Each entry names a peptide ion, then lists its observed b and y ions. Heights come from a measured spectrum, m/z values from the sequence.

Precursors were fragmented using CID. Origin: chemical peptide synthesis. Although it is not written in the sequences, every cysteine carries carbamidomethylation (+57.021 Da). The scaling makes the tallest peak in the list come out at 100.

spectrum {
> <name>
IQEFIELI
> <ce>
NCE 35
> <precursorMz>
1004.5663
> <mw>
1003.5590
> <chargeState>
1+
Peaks
371.193 / 3 = b3 | 487.313 / 1 = y4 | 518.261 / 6 = b4 | 631.345 / 13 = b5 | 634.381 / 1 = y5 | 760.388 / 44 = b6
763.424 / 3 = y6 | 873.472 / 100 = b7 | 891.482 / 2 = y7
}

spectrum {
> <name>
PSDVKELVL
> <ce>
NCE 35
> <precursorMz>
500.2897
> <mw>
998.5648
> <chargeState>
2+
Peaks
185.092 / 11 = b2 | 231.170 / 11 = y2 | 300.119 / 10 = b3 | 301.200 / 1 = y5(2+) | 328.666 / 2 = b6(2+) | 344.254 / 2 = y3
385.208 / 9 = b7(2+) | 399.187 / 34 = b4 | 434.742 / 100 = b8(2+) | 451.763 / 6 = y8(2+) | 473.297 / 3 = y4 | 527.282 / 8 = b5
601.392 / 9 = y5 | 656.325 / 8 = b6 | 700.460 / 9 = y6 | 769.409 / 30 = b7 | 815.487 / 19 = y7 | 868.477 / 45 = b8
902.519 / 14 = y8
}

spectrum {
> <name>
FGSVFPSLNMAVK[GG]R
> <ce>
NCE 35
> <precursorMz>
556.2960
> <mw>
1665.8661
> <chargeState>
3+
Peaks
175.119 / 5 = y1 | 205.097 / 11 = b2 | 258.666 / 4 = y3(2+) | 292.129 / 9 = b3 | 294.185 / 3 = y4(2+) | 359.705 / 9 = y5(2+)
391.198 / 15 = b4 | 416.727 / 8 = y6(2+) | 417.257 / 34 = y2 | 473.269 / 5 = y7(2+) | 516.325 / 45 = y3 | 538.266 / 83 = b5
565.311 / 90 = y9(2+) | 587.362 / 46 = y4 | 635.319 / 4 = b6 | 638.845 / 100 = y10(2+) | 688.379 / 32 = y11(2+) | 718.403 / 12 = y5
722.351 / 3 = b7 | 731.895 / 43 = y12(2+) | 746.884 / 3 = b13(2+) | 760.406 / 21 = y13(2+) | 832.446 / 10 = y6 | 835.435 / 4 = b8
945.530 / 1 = y7 | 949.478 / 8 = b9 | 1080.518 / 2 = b10 | 1151.555 / 1 = b11
}

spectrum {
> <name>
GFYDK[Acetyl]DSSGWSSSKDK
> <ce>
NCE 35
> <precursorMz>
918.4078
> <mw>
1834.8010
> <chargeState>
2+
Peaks
262.140 / 2 = y2 | 368.160 / 3 = b3 | 390.235 / 4 = y3 | 477.267 / 10 = y4 | 483.187 / 5 = b4 | 500.206 / 2 = b9(2+)
534.751 / 2 = y10(2+) | 564.299 / 28 = y5 | 592.265 / 1 = y11(2+) | 636.762 / 2 = b11(2+) | 651.331 / 50 = y6 | 653.293 / 15 = b5
677.318 / 60 = y12(2+) | 680.278 / 2 = b12(2+) | 734.831 / 32 = y13(2+) | 768.320 / 22 = b6 | 787.842 / 4 = b14(2+) | 816.363 / 68 = y14(2+)
837.410 / 21 = y7 | 845.355 / 6 = b15(2+) | 855.352 / 8 = b7 | 889.897 / 10 = y15(2+) | 894.432 / 45 = y8 | 942.384 / 4 = b8
981.464 / 33 = y9 | 999.405 / 4 = b9 | 1068.496 / 100 = y10 | 1183.523 / 68 = y11 | 1185.485 / 16 = b10 | 1272.517 / 6 = b11
1353.628 / 23 = y12 | 1359.549 / 2 = b12 | 1446.581 / 2 = b13 | 1468.655 / 19 = y13 | 1574.676 / 5 = b14 | 1631.718 / 4 = y14
1689.703 / 14 = b15
}

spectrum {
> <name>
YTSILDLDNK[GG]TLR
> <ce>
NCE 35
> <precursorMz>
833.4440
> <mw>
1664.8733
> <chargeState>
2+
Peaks
265.118 / 4 = b2 | 288.203 / 4 = y2 | 352.150 / 2 = b3 | 389.251 / 14 = y3 | 430.733 / 2 = y6(2+) | 465.234 / 5 = b4
487.275 / 3 = y7(2+) | 544.788 / 5 = y8(2+) | 578.318 / 6 = b5 | 601.330 / 8 = y9(2+) | 631.389 / 12 = y4 | 639.322 / 2 = b10(2+)
657.872 / 18 = y10(2+) | 693.345 / 13 = b6 | 701.388 / 46 = y11(2+) | 745.432 / 46 = y5 | 746.388 / 8 = b12(2+) | 751.912 / 7 = y12(2+)
806.429 / 17 = b7 | 860.458 / 66 = y6 | 921.456 / 11 = b8 | 973.543 / 50 = y7 | 1035.499 / 3 = b9 | 1088.569 / 100 = y8
1201.654 / 72 = y9 | 1277.637 / 9 = b10 | 1314.738 / 6 = y10 | 1378.685 / 4 = b11 | 1401.770 / 7 = y11 | 1491.769 / 8 = b12
}

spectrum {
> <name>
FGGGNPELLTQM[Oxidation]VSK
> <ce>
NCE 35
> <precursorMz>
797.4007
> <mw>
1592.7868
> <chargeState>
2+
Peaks
234.145 / 2 = y2 | 262.119 / 1 = b3 | 319.140 / 1 = b4 | 333.213 / 3 = y3 | 433.183 / 19 = b5 | 480.249 / 8 = y4
530.236 / 2 = b6 | 581.313 / 15 = y10(2+) | 608.307 / 15 = y5 | 638.334 / 2 = y11(2+) | 659.278 / 6 = b7 | 666.845 / 1 = y12(2+)
695.356 / 4 = y13(2+) | 709.355 / 55 = y6 | 723.867 / 4 = y14(2+) | 772.362 / 14 = b8 | 822.439 / 40 = y7 | 885.446 / 22 = b9
935.523 / 24 = y8 | 986.494 / 6 = b10 | 1064.566 / 7 = y9 | 1114.553 / 4 = b11 | 1161.618 / 100 = y10 | 1261.588 / 3 = b12
1275.661 / 4 = y11 | 1360.657 / 6 = b13 | 1447.689 / 3 = b14
}